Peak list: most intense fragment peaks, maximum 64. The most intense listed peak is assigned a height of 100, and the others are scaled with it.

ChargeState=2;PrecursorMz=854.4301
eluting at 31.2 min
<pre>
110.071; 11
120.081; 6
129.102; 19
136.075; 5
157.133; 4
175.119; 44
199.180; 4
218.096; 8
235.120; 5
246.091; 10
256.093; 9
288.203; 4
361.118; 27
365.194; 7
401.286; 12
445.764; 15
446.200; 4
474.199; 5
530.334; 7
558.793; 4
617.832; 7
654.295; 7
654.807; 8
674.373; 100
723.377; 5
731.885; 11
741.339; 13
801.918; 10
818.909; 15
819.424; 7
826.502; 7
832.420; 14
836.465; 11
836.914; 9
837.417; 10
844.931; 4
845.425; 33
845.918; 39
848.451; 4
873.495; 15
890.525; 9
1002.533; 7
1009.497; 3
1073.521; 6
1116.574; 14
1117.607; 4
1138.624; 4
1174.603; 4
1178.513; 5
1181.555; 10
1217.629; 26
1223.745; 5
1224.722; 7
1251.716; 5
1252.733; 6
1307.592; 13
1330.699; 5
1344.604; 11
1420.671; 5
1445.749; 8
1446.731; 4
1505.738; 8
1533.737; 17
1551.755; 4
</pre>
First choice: AC(pam)DITNEGFRELLR (fairly confident)
Modifications: propionamide on C2
Molecular formula: C72H118N22O24S
Mass error: +2.7 ppm
Share of listed intensity explained: 65%
Protein: Xaa-Pro aminopeptidase (Amuc_1106, B2UR47)
Residues: 188-201
Species: Akkermansia muciniphila
Measured neutral mass: 1706.846 Da
Residues whose order the peaks leave open: T5-E7, G8-R10
Peak labels: 120.08 -> imm(F), 175.12 -> y1, 218.10 -> a2, 246.09 -> b2, 288.20 -> y2, 361.12 -> b3, 401.29 -> y3, 445.76 -> y7 2+, 474.20 -> b4, 530.33 -> y4, 558.79 -> y9-NH3 2+, 617.83 -> y10 2+, 654.30 -> b11 2+, 674.37 -> y11 2+, 723.38 -> y12-NH3 2+, 731.89 -> y12 2+, 818.91 -> y13 2+, 845.43 -> precursor-H2O 2+, 845.92 -> precursor-NH3 2+, 873.50 -> y7-NH3, 890.53 -> y7, 1002.53 -> y8-NH3, 1116.57 -> y9-NH3, 1178.51 -> b10, 1217.63 -> y10-NH3, 1330.70 -> y11-NH3, 1420.67 -> b12, 1445.75 -> y12-NH3, 1505.74 -> a13, 1533.74 -> b13

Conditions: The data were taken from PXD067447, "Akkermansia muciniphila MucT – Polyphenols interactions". Derived from Akkermansia muciniphila ATCC BAA-835. Conditions of this sample: strain: MucT (ATCC BAA-835); material: cells; medium: basal medium; treatment: vehicle control; time: 21 h. The proteins had been digested by trypsin. The measurements used Orbitrap Exploris 480 as the mass spectrometer and HCD for fragmentation.